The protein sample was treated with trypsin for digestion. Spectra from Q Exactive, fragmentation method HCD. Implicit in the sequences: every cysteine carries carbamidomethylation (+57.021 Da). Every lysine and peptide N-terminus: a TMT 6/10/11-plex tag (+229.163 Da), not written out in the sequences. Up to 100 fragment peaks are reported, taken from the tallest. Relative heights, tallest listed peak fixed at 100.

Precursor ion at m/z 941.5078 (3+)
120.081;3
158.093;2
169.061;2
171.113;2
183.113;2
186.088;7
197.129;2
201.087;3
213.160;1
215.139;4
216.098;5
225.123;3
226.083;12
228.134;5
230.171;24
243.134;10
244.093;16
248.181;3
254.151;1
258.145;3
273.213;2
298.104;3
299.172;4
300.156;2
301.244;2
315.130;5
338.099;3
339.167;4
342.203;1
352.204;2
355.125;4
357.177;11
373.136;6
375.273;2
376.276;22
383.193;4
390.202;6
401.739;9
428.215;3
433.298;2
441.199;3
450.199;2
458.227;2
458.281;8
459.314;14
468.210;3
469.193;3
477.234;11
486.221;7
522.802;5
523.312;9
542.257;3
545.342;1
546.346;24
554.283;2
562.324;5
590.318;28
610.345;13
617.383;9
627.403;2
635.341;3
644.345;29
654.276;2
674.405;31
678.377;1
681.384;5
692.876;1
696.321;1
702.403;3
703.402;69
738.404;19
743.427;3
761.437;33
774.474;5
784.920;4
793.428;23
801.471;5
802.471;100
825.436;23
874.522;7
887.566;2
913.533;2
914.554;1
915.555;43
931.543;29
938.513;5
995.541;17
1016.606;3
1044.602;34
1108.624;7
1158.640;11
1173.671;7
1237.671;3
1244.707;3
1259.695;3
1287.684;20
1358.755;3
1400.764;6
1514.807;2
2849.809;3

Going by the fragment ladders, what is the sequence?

The 3+ precursor ion, m/z 941.5078, has neutral mass 2821.502 Da.

Stepping through the y ions from the C-terminus, beginning from water plus a proton (19.018):
y1 376.276: +357.258 = K(+229.16)
y2 523.312: +147.036 = M(+15.99)
y3 610.345: +87.033 = S
y4 681.384: +71.039 = A
y5 738.404: +57.020 = G
y6 825.436: +87.032 = S
y7 938.513: +113.077 = L/I
y8 995.541: +57.028 = G
y9 1108.624: +113.083 = L/I
y10 1237.671: +129.047 = E
Taking the last y ion from MH+ leaves 1584.84 = an unassigned stretch

Beginning at a proton (1.007), read the b ions from the N-terminus:
b1 390.202: +389.195 = C(+57.02) with the terminal +229.16
b2 477.234: +87.032 = S
b3 590.318: +113.084 = L/I
b4 703.402: +113.084 = L/I
b5 802.471: +99.069 = V
b6 915.555: +113.084 = L/I
b7 1044.602: +129.047 = E
b8 1158.640: +114.038 = N
b9 1287.684: +129.044 = E
b10 1400.764: +113.080 = L/I
b11 1514.807: +114.043 = N

Between the cleavages of b 1514.807 and y 1237.671, by the precursor mass: 71.04 = A

We match the spectrum to CSLLVLENELNAELGLSGASM(ox)K, calculated mass 2821.497 Da. These steps cannot tell L from I.

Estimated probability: 0.99
Assignments: 158.093 NA-CO internal | 171.113 LG internal | 186.088 NA internal | 201.087 AE internal | 213.160 LV internal | 215.139 LE-CO internal | 216.098 SGA internal | 225.123 LE-H2O internal | 226.083 EN-H2O internal | 228.134 LN internal | 230.171 intact tag | 243.134 LE internal | 244.093 EN internal | 258.145 GLS internal | 299.172 LNA internal | 300.156 ELG internal | 315.130 NAE internal | 339.167 LEN-H2O internal | 342.203 VLE internal | 355.125 ENE-H2O internal | 357.177 LEN internal | 373.136 ENE internal | 376.276 y1+ | 390.202 b1+ | 428.215 ELNA internal | 459.314 y2-CH4SO+ | 477.234 b2+ | 486.221 LENE internal | 523.312 y2+ | 546.346 y3-CH4SO+ | 562.324 a3+ | 590.318 b3+ | 610.345 y3+ | 617.383 y4-CH4SO+ | 674.405 y5-CH4SO+ | 681.384 y4+ | 703.402 b4+ | 738.404 y5+ | 761.437 y6-CH4SO+ | 774.474 a5+ | 802.471 b5+ | 825.436 y6+ | 874.522 y7-CH4SO+ | 887.566 a6+ | 915.555 b6+ | 931.543 y8-CH4SO+ | 938.513 y7+ | 995.541 y8+ | 1016.606 a7+ | 1044.602 b7+ | 1108.624 y9+ | 1158.640 b8+ | 1173.671 y10-CH4SO+ | 1237.671 y10+ | 1244.707 y11-CH4SO+ | 1259.695 a9+ | 1287.684 b9+ | 1358.755 y12-CH4SO+ | 1400.764 b10+ | 1514.807 b11+